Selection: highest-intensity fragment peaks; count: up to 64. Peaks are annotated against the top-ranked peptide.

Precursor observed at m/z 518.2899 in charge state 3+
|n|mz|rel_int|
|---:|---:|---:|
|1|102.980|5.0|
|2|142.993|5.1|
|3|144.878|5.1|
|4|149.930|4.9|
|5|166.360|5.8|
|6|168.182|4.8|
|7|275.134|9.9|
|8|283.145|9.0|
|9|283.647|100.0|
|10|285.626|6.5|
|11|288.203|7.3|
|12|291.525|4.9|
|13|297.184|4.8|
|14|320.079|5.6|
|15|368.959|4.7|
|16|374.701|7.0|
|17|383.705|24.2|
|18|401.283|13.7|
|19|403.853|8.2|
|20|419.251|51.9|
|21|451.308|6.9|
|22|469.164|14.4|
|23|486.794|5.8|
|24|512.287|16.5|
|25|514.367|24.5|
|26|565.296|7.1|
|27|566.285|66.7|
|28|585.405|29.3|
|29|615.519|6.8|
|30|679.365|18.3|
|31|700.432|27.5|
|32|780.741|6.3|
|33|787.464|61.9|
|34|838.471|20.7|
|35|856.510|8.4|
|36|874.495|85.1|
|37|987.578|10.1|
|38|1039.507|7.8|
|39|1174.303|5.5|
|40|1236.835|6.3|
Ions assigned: {"y2": 288.20, "y3": 401.28, "y4": 514.37, "y5": 585.41, "y6": 700.43, "y7": 787.46, "y8": 874.50, "y9": 987.58, "b1": 419.25, "b2": 566.29, "b3": 679.37, "b7": 1039.51, "precursor-H2O³⁺": 512.29}
Assignment: [iTRAQ8plex]-NM[Oxidation]LSSDAILIR - 99%
Precursor error: -7.6 ppm; Intensity explained: 58%; Neutral mass: 1551.848 Da

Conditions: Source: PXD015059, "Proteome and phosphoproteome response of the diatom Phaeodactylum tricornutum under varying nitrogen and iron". The sample material stems from Phaeodactylum tricornutum. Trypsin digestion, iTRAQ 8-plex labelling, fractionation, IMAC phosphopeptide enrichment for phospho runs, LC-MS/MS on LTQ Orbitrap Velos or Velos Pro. Recorded for this sample: material: cells; fraction: fraction 2. The instrument used was LTQ Orbitrap Velos.